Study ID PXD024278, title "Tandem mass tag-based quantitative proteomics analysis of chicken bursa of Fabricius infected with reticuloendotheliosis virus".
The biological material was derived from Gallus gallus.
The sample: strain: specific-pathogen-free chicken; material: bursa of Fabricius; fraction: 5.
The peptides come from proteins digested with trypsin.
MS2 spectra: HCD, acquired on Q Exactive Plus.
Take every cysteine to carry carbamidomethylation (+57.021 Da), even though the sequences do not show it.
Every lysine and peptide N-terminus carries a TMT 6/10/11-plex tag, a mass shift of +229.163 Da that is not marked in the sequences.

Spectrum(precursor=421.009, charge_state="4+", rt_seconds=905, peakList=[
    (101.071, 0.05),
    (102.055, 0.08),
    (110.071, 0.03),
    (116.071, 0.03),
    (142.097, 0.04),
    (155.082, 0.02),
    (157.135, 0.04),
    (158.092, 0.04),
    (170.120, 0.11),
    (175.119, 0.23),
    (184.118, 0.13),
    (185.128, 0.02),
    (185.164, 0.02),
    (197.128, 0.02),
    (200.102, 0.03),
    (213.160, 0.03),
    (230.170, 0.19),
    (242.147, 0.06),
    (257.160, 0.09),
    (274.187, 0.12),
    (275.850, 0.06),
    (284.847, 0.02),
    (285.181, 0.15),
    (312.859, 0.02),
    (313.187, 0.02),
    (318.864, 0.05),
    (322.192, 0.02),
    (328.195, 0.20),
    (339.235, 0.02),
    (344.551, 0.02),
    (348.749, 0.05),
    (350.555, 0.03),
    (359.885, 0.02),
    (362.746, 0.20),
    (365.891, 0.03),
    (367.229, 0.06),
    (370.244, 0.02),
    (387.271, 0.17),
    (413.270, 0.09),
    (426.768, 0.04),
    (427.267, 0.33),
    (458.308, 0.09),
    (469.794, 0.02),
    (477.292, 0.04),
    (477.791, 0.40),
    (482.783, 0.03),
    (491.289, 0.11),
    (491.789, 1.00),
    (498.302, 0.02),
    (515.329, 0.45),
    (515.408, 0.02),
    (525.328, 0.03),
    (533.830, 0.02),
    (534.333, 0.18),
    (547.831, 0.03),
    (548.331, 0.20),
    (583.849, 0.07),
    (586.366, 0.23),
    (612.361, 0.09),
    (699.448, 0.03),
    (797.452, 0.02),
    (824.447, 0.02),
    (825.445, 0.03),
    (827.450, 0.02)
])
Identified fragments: 102.06 imm. E, 110.07 imm. H, 157.14 internal-LA-CO, 158.09 y1-NH3, 175.12 y1, 184.12 b1^2, 185.13 internal-LA, 185.16 internal-LV-CO, 200.10 internal-AGA, 213.16 internal-LV, 230.17 cleaved tag, 242.15 internal-LAG, 257.16 y2-NH3, 274.19 y2, 285.18 b3^3, 313.19 internal-LAGA, 328.20 b4^3, 339.24 a1, 362.75 b2^2, 365.89 b5^3, 367.23 b1, 370.24 y3-NH3, 387.27 y3, 427.27 b3^2, 458.31 y4, 482.78 b4-H2O^2, 491.79 b4^2, 498.30 y5-NH3, 515.33 y5, 548.33 b5^2, 583.85 b6^2, 586.37 y6, 612.36 b7^2, 699.45 y7
Match: HKEELAGALVR
Confidence: 99%
Elemental formula: C69[13C]8H131N19[15N]2O20 | Explained intensity: 74% | Bonds covered: 10 of 10 | Residues whose order the peaks leave open: none